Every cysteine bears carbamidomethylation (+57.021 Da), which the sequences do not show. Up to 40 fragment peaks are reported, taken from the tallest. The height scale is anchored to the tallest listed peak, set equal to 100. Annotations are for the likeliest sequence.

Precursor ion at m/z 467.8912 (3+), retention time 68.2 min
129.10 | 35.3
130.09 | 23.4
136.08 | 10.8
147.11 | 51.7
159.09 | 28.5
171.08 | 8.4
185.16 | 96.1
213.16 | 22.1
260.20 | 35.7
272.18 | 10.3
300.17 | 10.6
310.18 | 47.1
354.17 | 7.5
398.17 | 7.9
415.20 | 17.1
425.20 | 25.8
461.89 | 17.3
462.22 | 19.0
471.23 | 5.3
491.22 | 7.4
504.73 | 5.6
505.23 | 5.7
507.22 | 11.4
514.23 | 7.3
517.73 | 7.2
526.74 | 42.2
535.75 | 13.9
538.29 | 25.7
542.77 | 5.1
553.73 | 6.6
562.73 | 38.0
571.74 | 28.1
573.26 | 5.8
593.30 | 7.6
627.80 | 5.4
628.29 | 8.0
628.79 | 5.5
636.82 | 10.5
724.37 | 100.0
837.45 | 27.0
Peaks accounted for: {"y1 +K": 147.11, "y2 +I": 260.20, "y9(2+)": 542.77, "y10(2+) +T": 593.30, "y11(2+) +S": 636.82, "y1-H2O": 129.10, "y1-NH3": 130.09, "y11-H2O(2+)": 627.80, "y11-NH3(2+)": 628.29, "precursor-H2O(3+)": 461.89, "precursor-H2O(3+) M+1": 462.22}
ID: ESTTNMVILDIK + a calcium ion in place of two protons (+37.947 Da) (site open)
Match probability: 0.40

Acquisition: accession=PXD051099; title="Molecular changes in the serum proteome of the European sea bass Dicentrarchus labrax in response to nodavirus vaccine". This one is from Dicentrarchus labrax. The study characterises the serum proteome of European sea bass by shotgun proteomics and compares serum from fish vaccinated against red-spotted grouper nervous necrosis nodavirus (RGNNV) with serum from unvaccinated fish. Conditions of this sample: material: blood serum. Proteolytic enzyme: trypsin. Note that the instrument was Orbitrap Exploris 480.